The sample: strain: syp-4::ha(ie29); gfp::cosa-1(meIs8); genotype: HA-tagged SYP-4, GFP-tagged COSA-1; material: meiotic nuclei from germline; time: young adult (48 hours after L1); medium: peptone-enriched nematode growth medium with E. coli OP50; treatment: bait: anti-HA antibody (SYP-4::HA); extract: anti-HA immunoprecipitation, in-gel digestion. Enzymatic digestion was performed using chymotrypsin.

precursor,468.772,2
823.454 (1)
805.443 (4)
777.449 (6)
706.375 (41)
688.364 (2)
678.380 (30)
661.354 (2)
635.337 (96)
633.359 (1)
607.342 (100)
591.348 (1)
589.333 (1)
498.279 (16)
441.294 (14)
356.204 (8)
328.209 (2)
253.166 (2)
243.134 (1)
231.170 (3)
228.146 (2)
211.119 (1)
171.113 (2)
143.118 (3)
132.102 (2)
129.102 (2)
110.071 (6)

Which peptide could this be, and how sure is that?
LRNGGHAVI (almost certain)

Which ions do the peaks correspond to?
a6 = 607.342, b6 = 635.337, b7 = 706.375, a7 = 678.380, b5 = 498.279, H immonium = 110.071, a8 = 777.449, b8 = 805.443, AV-28 internal = 143.118, y2 = 231.170, y1 = 132.102, b7-18 = 688.364, AV internal = 171.113, b2-17 = 253.166, y8 = 823.454

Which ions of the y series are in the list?
y1, y2 and y8.